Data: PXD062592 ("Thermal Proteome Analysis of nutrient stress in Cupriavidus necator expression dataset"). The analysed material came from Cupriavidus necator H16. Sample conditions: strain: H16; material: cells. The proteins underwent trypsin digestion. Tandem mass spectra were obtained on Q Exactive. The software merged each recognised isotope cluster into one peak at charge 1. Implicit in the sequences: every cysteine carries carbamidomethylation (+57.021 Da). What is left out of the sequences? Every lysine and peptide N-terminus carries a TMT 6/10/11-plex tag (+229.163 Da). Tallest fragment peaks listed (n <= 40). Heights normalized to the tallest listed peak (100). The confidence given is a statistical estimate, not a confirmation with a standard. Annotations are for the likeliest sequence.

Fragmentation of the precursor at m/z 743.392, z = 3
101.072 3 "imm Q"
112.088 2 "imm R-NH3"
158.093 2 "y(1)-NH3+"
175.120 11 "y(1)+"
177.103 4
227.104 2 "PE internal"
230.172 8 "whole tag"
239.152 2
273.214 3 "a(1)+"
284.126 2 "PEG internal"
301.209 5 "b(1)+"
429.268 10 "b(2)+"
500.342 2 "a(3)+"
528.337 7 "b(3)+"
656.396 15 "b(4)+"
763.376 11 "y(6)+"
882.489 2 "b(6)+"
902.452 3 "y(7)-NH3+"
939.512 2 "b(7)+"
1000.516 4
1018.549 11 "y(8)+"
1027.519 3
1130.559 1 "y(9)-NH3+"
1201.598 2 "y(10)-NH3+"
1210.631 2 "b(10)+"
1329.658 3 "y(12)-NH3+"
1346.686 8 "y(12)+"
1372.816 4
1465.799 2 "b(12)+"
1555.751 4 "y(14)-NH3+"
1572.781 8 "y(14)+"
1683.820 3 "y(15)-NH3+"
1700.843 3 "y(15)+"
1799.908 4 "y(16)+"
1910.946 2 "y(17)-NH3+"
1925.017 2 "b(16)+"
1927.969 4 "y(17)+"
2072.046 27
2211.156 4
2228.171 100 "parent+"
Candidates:
- AQVQPEGAAEVRPYAQER | 99%
Mods: only the fixed ones | Intensity explained: 84% | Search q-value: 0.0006 | Precursor neutral mass: 2227.154 Da | Residues whose order the peaks leave open: P5-E6, A8-E10, V11-R12, P13-Q16